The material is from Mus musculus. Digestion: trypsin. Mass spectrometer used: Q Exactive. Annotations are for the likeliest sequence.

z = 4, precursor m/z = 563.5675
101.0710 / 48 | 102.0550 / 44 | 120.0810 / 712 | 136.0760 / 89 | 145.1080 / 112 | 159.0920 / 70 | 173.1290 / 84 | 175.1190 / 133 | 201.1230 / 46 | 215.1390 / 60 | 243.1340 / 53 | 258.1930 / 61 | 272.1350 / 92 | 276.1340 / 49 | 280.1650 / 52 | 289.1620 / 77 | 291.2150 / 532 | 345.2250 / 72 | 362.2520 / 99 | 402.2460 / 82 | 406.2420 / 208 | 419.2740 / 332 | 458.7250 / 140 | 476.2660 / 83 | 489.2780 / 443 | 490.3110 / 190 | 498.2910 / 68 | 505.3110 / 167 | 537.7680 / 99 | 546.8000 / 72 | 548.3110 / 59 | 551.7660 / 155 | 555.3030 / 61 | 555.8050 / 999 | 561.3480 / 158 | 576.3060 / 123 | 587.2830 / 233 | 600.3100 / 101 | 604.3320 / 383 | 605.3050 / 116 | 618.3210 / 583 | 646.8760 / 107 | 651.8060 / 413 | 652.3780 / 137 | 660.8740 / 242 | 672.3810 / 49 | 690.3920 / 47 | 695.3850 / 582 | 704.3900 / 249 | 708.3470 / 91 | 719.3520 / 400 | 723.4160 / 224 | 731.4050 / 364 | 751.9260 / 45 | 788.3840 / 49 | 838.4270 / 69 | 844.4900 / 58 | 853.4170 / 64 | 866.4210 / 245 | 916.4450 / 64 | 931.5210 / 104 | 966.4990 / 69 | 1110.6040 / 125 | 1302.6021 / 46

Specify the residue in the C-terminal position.
Arginine (R).

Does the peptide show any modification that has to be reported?
Yes, namely an iTRAQ 4-plex tag on the N-terminus.

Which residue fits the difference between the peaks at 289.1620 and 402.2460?
Peak-to-peak difference 113.0840; matches leucine or isoleucine (L/I), residue mass 113.0841.

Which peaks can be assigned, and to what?
175.1190	y1
289.1620	y2
402.2460	y3
489.2780	y4
618.3210	y5
731.4050	y6
844.4900	y7
931.5210	y8
258.1930	b1
498.2910	b7^2
1110.6040	b8
555.8050	b8^2
604.3320	b9^2
660.8740	b10^2
704.3900	b11^2
272.1350	y2-NH3
600.3100	y5-H2O
546.8000	b8-H2O^2
695.3850	b11-H2O^2
751.9260	b12-H2O^2
173.1290	internal-LS-CO
201.1230	internal-LS
215.1390	internal-LE-CO
243.1340	internal-LE
101.0710	imm. Q
102.0550	imm. E
145.1080	intact tag

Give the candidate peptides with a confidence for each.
{"(+144.10)-ILNQRPEDPLSILESLNR": "99%"}

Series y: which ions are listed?
y1, y2, y3, y4, y5, y6, y7 and y8.

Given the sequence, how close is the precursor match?
The calculated m/z comes out at 563.5686, for an error of -2.0 ppm.